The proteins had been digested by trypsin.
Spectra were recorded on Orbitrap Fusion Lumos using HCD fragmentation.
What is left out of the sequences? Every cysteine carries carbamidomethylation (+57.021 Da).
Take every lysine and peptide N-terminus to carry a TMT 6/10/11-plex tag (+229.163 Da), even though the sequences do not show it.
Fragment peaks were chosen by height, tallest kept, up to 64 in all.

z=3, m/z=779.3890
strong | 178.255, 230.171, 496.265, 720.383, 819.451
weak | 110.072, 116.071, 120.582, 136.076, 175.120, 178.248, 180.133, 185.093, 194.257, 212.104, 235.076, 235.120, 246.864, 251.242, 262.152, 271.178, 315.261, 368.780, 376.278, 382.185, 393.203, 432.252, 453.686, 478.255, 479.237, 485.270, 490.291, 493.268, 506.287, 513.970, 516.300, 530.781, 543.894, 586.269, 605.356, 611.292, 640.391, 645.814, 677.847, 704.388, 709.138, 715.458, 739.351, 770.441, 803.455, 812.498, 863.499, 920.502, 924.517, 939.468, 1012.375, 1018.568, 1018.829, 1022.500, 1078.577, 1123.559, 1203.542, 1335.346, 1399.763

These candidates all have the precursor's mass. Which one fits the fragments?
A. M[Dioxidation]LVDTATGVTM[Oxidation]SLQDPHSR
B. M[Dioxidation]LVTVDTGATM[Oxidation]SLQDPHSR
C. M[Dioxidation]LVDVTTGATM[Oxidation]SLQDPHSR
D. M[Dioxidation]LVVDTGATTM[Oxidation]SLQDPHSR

Final answer: C, M[Dioxidation]LVDVTTGATM[Oxidation]SLQDPHSR. Match counts for b and y ions: 10 for A, 11 for B, 13 for C and 11 for D.

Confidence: highly likely, 90%
Assigned peaks:
110.072 → imm. H
175.120 → y1
230.171 → whole tag
235.076 → internal-M[Oxidation]S
235.120 → internal-PH
262.152 → y2
382.185 → y3-NH3
393.203 → b1
478.255 → y4-H2O
479.237 → y4-NH3
496.265 → y4
506.287 → b2
605.356 → b3
611.292 → y5
720.383 → b4
739.351 → y6
819.451 → b5
920.502 → b6
939.468 → y8
1022.500 → y9-CH4SO
1078.577 → b8
1123.559 → y10-CH4SO